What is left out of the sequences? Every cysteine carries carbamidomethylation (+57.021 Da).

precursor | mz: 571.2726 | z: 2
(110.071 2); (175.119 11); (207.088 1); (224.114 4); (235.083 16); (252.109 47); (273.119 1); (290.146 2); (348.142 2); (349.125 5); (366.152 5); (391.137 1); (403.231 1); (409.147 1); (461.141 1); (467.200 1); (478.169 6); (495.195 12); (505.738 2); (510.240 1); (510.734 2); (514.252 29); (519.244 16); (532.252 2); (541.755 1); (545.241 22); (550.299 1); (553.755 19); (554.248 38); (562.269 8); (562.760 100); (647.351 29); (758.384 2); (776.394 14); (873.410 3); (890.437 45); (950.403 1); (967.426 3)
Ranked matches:
1) NHNEPFLDR, probability 0.99
Modified residues: none; Formula: C49H72N16O16; Calculated monoisotopic mass: 1140.5312 Da; Mass error: -0.5 ppm; Bond coverage: 8 of 8; Precursor neutral mass: 1140.531 Da; Order not fixed by the main ion series: none
Fragment assignments: 562.760 -> parent-NH3(2+), 252.109 -> b2, 890.437 -> y7, 514.252 -> y8(2+), 647.351 -> y5, 235.083 -> b2-NH3, 776.394 -> y6, 495.195 -> b4, 175.119 -> y1, 562.269 -> parent-H2O(2+), 478.169 -> b4-NH3, 366.152 -> b3, 349.125 -> b3-NH3, 224.114 -> a2, 967.426 -> b8, 873.410 -> y7-NH3, 290.146 -> y2, 110.071 -> Imm-H, 348.142 -> b3-H2O, 505.738 -> y8-NH3(2+), 758.384 -> y6-H2O, 550.299 -> y4, 950.403 -> b8-NH3, 403.231 -> y3, 467.200 -> a4, 273.119 -> y2-NH3

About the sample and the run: Sample details: run type: standard. Acquired with HCD fragmentation. The sample consists of synthetic peptides.